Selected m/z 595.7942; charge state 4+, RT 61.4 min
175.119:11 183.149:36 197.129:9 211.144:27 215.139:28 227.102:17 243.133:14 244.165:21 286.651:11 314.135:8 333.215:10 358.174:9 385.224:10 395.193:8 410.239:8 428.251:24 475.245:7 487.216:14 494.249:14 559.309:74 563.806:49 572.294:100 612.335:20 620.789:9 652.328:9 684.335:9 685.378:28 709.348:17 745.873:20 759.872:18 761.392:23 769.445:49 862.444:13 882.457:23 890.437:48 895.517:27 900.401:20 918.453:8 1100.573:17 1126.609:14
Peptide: LEEREQDIEDQLYKLESDK
ID confidence: 0.60
Neutral mass: 2379.148 Da
Annotation: 215.139: a2, 243.133: b2, 494.249: y12+++, 684.335: y11++, 882.457: y7, 900.401: b7

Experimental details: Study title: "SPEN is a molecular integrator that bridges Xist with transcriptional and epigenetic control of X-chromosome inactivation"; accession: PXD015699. The biological source of the sample is Mus musculus. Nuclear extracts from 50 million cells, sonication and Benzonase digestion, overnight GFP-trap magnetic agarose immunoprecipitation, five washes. Sample conditions: material: nuclear extract; extract: GFP-trap immunoprecipitate. Proteins were cut into peptides with trypsin. The peptide ions were fragmented by HCD; the mass spectrometer was Q Exactive HF-X.